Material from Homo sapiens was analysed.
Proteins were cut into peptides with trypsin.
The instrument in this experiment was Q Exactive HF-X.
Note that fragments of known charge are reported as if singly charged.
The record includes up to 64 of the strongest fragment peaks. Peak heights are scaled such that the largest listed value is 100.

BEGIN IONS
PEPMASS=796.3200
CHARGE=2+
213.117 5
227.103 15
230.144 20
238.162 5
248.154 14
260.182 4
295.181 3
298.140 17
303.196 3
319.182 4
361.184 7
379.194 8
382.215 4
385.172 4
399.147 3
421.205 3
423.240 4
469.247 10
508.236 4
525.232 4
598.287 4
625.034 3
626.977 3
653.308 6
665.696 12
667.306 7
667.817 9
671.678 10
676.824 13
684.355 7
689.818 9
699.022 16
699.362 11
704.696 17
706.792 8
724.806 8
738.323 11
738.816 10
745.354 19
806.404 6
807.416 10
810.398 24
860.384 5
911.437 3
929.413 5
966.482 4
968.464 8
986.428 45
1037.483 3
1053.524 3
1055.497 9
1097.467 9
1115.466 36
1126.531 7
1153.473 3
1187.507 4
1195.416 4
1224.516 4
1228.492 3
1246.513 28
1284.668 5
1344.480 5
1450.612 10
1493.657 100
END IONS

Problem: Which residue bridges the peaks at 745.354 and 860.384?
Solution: Gap 115.030: aspartate (D), residue mass 115.027.

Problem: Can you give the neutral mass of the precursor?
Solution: Take the m/z, subtract 1.00728, multiply what remains by 2, and you get 1590.625 Da.

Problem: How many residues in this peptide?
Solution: The peptide is 14 residues long.

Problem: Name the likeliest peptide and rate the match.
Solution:
1) DK(+4)MEGS(ph)DFESSGGR(+6) (confident)

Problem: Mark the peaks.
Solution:
230.14: b2-H2O
238.16: y2
248.15: b2
295.18: y3
361.18: b3-H2O
379.19: b3
382.22: y4
469.25: y5
508.24: b4
598.29: y6
689.82: y13-H3PO4 2+
738.82: y13 2+
745.35: y7
860.38: y8
929.41: y9-H3PO4
986.43: y10-H3PO4
1115.47: y11-H3PO4
1195.42: y11-H2O
1246.51: y12-H3PO4
1344.48: y12